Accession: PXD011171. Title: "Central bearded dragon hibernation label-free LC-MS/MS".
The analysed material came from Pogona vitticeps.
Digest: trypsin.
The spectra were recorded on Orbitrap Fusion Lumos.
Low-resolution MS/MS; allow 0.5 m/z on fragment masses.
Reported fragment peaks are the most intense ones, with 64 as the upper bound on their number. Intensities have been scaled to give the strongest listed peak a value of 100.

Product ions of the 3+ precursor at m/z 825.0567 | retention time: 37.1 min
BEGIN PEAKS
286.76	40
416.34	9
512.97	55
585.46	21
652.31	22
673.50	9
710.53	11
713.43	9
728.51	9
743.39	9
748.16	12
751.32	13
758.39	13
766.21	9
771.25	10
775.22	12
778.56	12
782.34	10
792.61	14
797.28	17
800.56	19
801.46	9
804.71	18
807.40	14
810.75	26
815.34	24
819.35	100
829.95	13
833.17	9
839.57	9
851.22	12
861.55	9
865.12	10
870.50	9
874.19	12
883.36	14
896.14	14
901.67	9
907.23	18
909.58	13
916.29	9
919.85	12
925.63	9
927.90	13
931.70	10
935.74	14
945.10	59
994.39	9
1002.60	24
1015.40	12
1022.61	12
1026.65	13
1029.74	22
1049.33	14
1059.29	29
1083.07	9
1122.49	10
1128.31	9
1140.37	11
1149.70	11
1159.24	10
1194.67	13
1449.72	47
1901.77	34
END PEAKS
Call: LSRLDAASSSTGTSDSYSDRPSGR (very strong, 99%)
Molecular formula: C98H161N33O42 | Share of listed intensity explained: 48% | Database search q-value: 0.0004 | From protein: Protein phosphatase 1 regulatory subunit (PPP1R12B, A0A6J0SPH2) | Protein's organism: Pogona vitticeps
Annotated peaks: 286.76 [y5 2+], 416.34 [y4], 512.97 [y9 2+], 585.46 [b5], 743.39 [y14 2+], 748.16 [b22 3+], 819.35 [parent-H2O 3+], 865.12 [y17-H2O 2+], 874.19 [y17 2+], 883.36 [b9-H2O], 901.67 [b9], 909.58 [y18 2+], 945.10 [y19 2+], 1002.60 [y20 2+], 1029.74 [b20 2+], 1059.29 [y21 2+], 1122.49 [y10-NH3], 1449.72 [b15], 1901.77 [b19]